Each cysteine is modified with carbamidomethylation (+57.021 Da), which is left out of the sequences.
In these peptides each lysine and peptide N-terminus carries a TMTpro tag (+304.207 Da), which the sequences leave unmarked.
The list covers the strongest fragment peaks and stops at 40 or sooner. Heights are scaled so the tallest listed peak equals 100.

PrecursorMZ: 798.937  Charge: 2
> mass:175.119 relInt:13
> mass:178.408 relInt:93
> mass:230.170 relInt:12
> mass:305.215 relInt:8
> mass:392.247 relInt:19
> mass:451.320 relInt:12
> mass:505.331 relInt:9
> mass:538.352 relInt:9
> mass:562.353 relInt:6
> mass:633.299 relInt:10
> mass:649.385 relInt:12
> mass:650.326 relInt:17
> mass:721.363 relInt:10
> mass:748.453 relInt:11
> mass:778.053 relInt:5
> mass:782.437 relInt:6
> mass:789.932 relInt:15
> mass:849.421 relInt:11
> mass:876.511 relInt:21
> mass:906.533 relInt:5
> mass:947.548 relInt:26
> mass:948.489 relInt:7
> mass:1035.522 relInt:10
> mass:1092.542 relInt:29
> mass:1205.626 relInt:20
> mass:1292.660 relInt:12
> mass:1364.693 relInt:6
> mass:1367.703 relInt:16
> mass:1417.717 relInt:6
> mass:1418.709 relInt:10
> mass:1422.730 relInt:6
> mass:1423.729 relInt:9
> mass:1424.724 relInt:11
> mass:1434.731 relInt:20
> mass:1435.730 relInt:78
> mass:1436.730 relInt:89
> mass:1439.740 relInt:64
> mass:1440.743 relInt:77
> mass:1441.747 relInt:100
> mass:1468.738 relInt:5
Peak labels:
| m/z | ion |
|---|---|
| 175.119 | y1 +R |
| 650.326 | y6 |
| 721.363 | y7 +A |
| 849.421 | y8 +Q |
| 948.489 | y9 +V |
| 1035.522 | y10 +S |
| 1092.542 | y11 +G |
| 1205.626 | y12 +L |
| 392.247 | b1 +S |
| 505.331 | b2 +L |
| 562.353 | b3 +G |
| 649.385 | b4 +S |
| 748.453 | b5 +V |
| 876.511 | b6 +Q |
| 947.548 | b7 +A |
| 633.299 | y6-NH3 |
| 789.932 | precursor-H2O++ |
| 305.215 | whole tag |
Sequence: SLGSVQAPSYGAR - almost certain
Elemental formula: C63[13C]7H114N18[15N]2O22
Share of listed intensity explained: 28%
Cleavages seen: 8 of 12
Source protein: Keratin, type I cytoskeletal 18 (KRT18, P05783)
Observed mass: 1595.859 Da

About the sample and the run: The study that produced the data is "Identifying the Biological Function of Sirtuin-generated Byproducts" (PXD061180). In terms of species, the sample is from Homo sapiens. Conditions of this sample: strain: HCT116; material: cell lysate; extract: soluble fraction after 48-58 °C heat gradient; multiplexed treatments: water control, O-acetyl-ADP-ribose, ADP-ribose, nicotinamide, NAD, AMP (1 mM each). The protein sample was treated with trypsin for digestion. Acquisition: HCD on Orbitrap Fusion Lumos.